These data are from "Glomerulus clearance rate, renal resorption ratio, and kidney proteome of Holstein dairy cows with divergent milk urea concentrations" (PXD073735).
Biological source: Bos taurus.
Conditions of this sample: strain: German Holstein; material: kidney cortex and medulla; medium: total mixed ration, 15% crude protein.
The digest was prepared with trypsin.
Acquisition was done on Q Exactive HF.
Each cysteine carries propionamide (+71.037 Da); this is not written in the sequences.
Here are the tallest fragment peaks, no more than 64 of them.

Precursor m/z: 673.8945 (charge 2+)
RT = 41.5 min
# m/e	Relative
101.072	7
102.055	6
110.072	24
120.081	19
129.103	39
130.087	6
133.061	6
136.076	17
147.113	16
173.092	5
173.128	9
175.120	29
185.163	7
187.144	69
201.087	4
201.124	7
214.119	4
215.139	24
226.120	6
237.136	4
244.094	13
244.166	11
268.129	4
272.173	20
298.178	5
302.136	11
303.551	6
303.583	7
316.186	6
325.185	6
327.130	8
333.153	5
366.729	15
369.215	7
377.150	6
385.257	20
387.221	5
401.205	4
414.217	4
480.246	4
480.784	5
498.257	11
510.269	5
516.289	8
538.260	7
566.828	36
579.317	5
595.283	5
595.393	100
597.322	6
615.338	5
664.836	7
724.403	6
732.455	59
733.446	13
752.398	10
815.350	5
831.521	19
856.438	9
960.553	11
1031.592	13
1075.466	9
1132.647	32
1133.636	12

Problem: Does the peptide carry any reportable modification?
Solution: None.

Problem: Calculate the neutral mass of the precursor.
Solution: (m/z − 1.00728) × 2 = 1345.774 Da.

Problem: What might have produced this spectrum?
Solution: TITAEVHPIPLR
Conf.: confident, 99%

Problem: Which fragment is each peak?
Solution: 175.120 y1+, 385.257 y3+, 595.393 y5+, 732.455 y6+, 366.729 y6++, 831.521 y7+, 960.553 y8+, 480.784 y8++, 1031.592 y9+, 1132.647 y10+, 566.828 y10++, 215.139 b2+, 316.186 b3+, 387.221 b4+, 615.338 b6+, 752.398 b7+, 298.178 b3-H2O+, 369.215 b4-H2O+, 498.257 b5-H2O+, 597.322 b6-H2O+, 187.144 a2+, 724.403 a7+, 173.092 TA internal, 201.087 AE internal, 237.136 VH internal, 302.136 TAE internal, 401.205 TAEV internal, 102.055 imm E, 110.072 imm H

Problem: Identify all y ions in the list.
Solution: y1, y3, y5, y6, y7, y8, y9 and y10.

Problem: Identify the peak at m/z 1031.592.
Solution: The peak at m/z 1031.592 comes from y9+, that is, the last 9 residues (AEVHPIPLR), charge 1+.

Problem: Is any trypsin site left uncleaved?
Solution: None were missed.